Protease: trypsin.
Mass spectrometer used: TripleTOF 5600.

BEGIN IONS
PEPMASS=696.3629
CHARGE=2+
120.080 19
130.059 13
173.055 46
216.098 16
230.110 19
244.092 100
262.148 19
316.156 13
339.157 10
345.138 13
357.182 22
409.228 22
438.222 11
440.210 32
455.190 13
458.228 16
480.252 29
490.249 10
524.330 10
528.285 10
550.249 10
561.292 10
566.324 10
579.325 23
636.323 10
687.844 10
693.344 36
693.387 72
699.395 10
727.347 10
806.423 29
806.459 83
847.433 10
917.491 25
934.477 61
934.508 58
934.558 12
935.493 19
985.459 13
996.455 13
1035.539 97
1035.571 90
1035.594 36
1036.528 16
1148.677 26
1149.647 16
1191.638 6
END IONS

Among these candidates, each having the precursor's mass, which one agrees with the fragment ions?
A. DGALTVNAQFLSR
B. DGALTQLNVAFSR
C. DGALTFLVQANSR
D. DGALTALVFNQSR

Option B: DGALTQLNVAFSR. Matching b and y ions: 7 for A, 10 for B, 7 for C and 7 for D.

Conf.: very strong, 99%
Ion assignments:
y2	262.148
y4	480.252
y5	579.325
y7	806.459
y8	934.508
y9	1035.571
b2	173.055
b3	244.092
b4	357.182
b5	458.228
y8-NH3	917.491
b5-H2O	440.210
a3	216.098
parent-NH3(2+)	687.844
Imm-F	120.080